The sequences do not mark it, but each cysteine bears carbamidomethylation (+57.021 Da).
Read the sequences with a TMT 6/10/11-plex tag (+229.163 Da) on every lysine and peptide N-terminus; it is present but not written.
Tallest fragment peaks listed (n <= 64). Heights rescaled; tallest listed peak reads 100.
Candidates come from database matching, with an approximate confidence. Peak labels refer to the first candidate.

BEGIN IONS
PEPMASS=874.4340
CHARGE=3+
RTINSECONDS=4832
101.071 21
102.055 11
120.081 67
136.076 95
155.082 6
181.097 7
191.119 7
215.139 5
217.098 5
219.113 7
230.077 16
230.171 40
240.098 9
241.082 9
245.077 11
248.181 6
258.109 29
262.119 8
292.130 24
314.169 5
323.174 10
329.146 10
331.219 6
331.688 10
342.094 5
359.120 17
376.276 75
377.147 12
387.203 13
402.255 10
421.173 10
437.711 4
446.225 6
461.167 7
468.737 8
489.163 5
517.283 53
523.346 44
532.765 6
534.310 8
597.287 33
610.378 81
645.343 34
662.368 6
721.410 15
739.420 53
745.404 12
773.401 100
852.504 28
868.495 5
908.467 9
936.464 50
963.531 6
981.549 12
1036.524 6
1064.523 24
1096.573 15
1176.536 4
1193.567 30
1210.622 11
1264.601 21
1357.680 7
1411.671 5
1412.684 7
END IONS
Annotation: 376.276 [y1 +K] | 523.346 [y2 +F] | 610.378 [y3 +S] | 739.420 [y4 +E] | 852.504 [y5 +L] | 981.549 [y6 +E] | 1096.573 [y7 +D] | 1210.622 [y8 +N] | 1357.680 [y9 +F] | 331.219 [b1 +T] | 402.255 [b2 +A] | 517.283 [b3 +D] | 645.343 [b4 +Q] | 773.401 [b5 +Q] | 936.464 [b6 +Y] | 1064.523 [b7 +Q] | 1193.567 [b8 +E] | 1264.601 [b9 +A] | 1411.671 [b10 +F] | 721.410 [y4-H2O] | 963.531 [y6-H2O] | 1176.536 [b8-NH3] | 745.404 [a5] | 908.467 [a6] | 1036.524 [a7] | 191.119 [internal-AF-CO] | 219.113 [internal-AF] | 230.077 [internal-ND] | 240.098 [internal-QE-H2O] | 245.077 [internal-DE] | 258.109 [internal-QE] | 262.119 [internal-FN] | 292.130 [internal-QY] | 329.146 [internal-QEA] | 359.120 [internal-NDE] | 377.147 [internal-FND] | 421.173 [internal-YQE] | 101.071 [immonium Q] | 102.055 [immonium E] | 120.081 [immonium F] | 136.076 [immonium Y] | 230.171 [intact tag] | 1412.684 [b10 iso1]
Matches:
* TADQQYQEAFNDELESFK - 0.99
Modified residues: only the fixed ones | Chemical formula: C110[13C]8H175N25[15N]2O40 | Precursor error: +3.9 ppm | Matched intensity: 87% | From protein: Hsp90 co-chaperone Cdc37 (CDC37, I3IZC1) | Protein positions: 247-264 | Organism: Oreochromis niloticus | Measured neutral mass: 2620.280 Da | Stretches of unproven order: none

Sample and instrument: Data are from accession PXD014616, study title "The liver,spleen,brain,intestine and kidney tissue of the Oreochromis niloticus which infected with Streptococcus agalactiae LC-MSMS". Species: Oreochromis niloticus niloticus. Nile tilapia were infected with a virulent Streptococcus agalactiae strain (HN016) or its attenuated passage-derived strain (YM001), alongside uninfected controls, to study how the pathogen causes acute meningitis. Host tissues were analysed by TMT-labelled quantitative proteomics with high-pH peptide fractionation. Recorded for this sample: fraction: 5. Proteolysis: trypsin. The instrument was Q Exactive, and the fragmentation method was HCD.